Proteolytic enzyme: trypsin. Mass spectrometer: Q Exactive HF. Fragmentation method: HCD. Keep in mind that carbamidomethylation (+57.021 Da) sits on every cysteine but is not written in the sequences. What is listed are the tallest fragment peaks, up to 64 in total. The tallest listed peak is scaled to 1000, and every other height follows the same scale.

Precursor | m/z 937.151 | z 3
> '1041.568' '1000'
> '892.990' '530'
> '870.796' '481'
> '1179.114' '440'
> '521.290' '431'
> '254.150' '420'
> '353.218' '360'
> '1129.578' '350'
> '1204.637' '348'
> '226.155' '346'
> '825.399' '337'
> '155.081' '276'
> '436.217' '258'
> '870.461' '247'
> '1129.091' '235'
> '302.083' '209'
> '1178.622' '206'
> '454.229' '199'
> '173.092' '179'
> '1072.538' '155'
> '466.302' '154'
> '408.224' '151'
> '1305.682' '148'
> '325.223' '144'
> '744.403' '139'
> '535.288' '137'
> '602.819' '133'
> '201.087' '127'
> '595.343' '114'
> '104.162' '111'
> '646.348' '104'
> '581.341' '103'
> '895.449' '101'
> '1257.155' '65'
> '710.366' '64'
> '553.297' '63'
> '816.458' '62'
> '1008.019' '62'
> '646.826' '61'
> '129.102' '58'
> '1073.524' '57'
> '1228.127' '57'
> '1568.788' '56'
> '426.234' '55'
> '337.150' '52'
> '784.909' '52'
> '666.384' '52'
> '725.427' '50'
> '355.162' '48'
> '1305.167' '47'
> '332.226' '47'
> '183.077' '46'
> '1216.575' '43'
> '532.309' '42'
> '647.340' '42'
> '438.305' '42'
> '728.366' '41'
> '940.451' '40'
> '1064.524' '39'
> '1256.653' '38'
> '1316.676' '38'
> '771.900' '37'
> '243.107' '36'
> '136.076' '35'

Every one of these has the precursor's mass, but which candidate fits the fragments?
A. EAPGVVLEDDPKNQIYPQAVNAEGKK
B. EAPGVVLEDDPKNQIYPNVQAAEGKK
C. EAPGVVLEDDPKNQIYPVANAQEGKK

Option A. Matched b and y fragment ions: 21 for A, 19 for B and 18 for C.

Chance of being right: 99%
What each peak is: 129.102 (y1-H2O) | 136.076 (imm. Y) | 155.081 (internal-PG) | 173.092 (a2) | 183.077 (b2-H2O) | 201.087 (b2) | 226.155 (internal-PK) | 243.107 (internal-NQ) | 254.150 (internal-PGV) | 332.226 (y3) | 337.150 (b4-H2O) | 353.218 (internal-PGVV) | 355.162 (b4) | 426.234 (a5) | 436.217 (b5-H2O) | 454.229 (b5) | 466.302 (internal-PGVVL) | 521.290 (y10²⁺) | 532.309 (y5) | 535.288 (b6-H2O) | 553.297 (b6) | 581.341 (internal-PKNQI) | 595.343 (internal-PGVVLE) | 602.819 (y11²⁺) | 646.348 (y6) | 666.384 (b7) | 744.403 (internal-PKNQIY) | 771.900 (y14-NH3²⁺) | 816.458 (y8) | 870.461 (y24³⁺) | 870.796 (y24³⁺ M+1) | 892.990 (y16²⁺) | 1008.019 (y18²⁺) | 1041.568 (y10) | 1072.538 (y19²⁺) | 1129.091 (y20²⁺) | 1178.622 (y21²⁺) | 1179.114 (y21²⁺ M+1) | 1204.637 (y11) | 1228.127 (y22²⁺) | 1256.653 (y23²⁺) | 1257.155 (y23²⁺ M+1) | 1305.167 (y24²⁺)